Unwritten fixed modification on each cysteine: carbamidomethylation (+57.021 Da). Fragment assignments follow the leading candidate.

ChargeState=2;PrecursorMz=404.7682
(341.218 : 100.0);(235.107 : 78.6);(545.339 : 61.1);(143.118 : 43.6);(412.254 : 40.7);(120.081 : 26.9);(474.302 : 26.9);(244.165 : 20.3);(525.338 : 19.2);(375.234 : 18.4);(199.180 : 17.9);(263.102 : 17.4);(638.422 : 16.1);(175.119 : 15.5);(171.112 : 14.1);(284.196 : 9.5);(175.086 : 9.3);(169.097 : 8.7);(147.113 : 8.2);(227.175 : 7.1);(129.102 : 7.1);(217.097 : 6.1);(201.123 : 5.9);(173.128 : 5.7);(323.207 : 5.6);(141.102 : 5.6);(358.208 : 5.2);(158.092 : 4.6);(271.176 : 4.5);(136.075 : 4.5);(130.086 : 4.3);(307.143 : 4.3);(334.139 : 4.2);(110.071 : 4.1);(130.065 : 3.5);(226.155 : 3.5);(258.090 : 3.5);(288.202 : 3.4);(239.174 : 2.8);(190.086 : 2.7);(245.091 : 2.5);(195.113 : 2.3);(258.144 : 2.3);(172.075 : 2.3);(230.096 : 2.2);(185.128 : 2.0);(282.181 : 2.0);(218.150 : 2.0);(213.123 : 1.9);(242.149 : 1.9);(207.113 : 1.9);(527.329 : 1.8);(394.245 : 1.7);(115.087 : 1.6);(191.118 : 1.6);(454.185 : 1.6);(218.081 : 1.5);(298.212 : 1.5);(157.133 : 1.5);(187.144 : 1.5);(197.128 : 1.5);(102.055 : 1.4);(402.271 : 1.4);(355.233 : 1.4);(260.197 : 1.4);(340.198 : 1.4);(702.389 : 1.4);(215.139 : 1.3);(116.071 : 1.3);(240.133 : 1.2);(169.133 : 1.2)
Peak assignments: 147.113 y1 +K, 244.165 y2 +P, 341.218 y3 +P, 412.254 y4 +A, 525.338 y5 +I, 638.422 y6 +I, 171.112 b2 +GL, 284.196 b3 +I, 129.102 y1-H2O, 130.086 y1-NH3, 226.155 y2-H2O, 323.207 y3-H2O, 394.245 y4-H2O, 143.118 a2, 282.181 int. IAP, 298.212 int. IIA
Call: GLIIAPPK (very high, 99%)
Modified residues: none
Monoisotopic mass: 807.5218 Da
Precursor mass error: +0.0 ppm
Share of listed intensity explained: 42%
Cleavages seen: 6 of 7
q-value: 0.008
Observed mass: 807.522 Da
Order taken from the database: G1-L2

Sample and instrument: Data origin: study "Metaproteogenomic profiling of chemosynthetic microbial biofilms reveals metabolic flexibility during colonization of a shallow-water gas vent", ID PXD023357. Sample conditions: organism: microbial mat metagenome (Epsilon- and Gammaproteobacteria); material: filamentous microbial biofilm; setting: shallow-water marine gas vent, about 3 m depth; extract: total protein, Laemmli buffer and urea, in-gel trypsin digest; method: label-free nanoLC-MS/MS, C18, Q Exactive HF, data-dependent acquisition. The protease used was trypsin.